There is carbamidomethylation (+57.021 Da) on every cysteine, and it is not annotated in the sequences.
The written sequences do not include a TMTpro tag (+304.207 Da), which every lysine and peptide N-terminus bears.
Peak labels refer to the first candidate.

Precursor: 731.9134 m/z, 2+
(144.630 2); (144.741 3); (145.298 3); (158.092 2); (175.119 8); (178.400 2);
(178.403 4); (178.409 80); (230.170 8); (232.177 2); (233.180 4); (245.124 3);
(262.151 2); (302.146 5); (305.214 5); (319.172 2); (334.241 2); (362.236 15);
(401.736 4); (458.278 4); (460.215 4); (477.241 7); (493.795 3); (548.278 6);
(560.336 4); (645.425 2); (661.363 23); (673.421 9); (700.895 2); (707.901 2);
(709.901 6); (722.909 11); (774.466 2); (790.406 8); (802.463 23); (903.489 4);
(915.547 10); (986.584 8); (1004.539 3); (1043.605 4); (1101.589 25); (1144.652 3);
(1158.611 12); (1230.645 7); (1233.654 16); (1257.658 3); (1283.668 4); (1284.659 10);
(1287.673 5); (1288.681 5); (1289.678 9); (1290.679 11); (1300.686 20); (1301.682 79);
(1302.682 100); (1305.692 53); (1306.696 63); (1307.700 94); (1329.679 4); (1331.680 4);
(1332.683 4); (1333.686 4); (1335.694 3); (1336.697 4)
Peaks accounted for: 158.092 is y1-NH3, 175.119 is y1, 245.124 is y2-NH3, 262.151 is y2, 302.146 is y3-NH3, 305.214 is cleaved tag, 319.172 is y3, 334.241 is a1, 362.236 is b1, 460.215 is y5-NH3, 477.241 is y5, 548.278 is y6, 560.336 is b3, 645.425 is a4, 661.363 is y7, 673.421 is b4, 722.909 is p-H2O(2+), 774.466 is a5, 790.406 is y8, 802.463 is b5, 903.489 is y9, 915.547 is b6, 986.584 is b7, 1004.539 is y10, 1043.605 is b8, 1101.589 is y11, 1144.652 is b9
ID: GPTLELAGTGSR [0.99]
Modifications: only the fixed ones
Calculated mass: 1461.8112 Da
Precursor mass error: +0.7 ppm
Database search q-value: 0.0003
Taxon: Homo sapiens
Precursor neutral mass: 1461.812 Da

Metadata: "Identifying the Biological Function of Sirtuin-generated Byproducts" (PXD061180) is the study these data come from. Species sampled: Homo sapiens. Sample details: strain: HCT116; material: cell lysate; extract: soluble fraction after 48-58 °C heat gradient; multiplexed treatments: water control, O-acetyl-ADP-ribose, ADP-ribose, nicotinamide, NAD, AMP (1 mM each). The peptides come from proteins digested with trypsin. Instrument and fragmentation method: Orbitrap Fusion Lumos, HCD.